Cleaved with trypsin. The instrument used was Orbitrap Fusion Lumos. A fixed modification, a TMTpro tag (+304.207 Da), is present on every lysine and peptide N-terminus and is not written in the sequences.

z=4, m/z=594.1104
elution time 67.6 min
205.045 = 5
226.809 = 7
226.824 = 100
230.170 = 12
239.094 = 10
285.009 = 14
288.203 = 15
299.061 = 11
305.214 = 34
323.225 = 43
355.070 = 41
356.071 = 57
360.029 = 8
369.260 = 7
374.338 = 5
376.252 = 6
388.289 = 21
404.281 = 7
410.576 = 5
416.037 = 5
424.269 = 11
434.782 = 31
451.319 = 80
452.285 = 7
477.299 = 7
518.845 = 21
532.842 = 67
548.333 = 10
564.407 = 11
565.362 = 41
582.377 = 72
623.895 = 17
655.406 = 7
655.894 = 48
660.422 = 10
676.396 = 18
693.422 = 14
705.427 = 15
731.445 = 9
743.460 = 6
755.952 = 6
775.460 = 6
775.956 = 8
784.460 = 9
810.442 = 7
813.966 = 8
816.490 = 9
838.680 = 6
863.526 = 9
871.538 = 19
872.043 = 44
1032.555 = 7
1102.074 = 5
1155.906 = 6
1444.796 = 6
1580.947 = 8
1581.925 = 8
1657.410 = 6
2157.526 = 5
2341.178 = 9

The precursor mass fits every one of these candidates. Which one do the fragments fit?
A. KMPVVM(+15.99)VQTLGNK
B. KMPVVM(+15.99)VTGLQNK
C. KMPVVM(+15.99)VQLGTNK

B, KMPVVM(+15.99)VTGLQNK.

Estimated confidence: almost certain
Identified fragments: 451.32 = y1, 565.36 = y2, 693.42 = y3, 863.53 = y5, 369.26 = b1²⁺, 434.78 = b2²⁺, 532.84 = b4²⁺, 582.38 = b5²⁺, 655.89 = b6²⁺, 705.43 = b7²⁺, 755.95 = b8²⁺, 784.46 = b9²⁺, 548.33 = y2-NH3, 676.40 = y3-NH3, 810.44 = y12-NH3²⁺, 775.46 = b9-H2O²⁺, 775.96 = b9-NH3²⁺, 305.21 = intact tag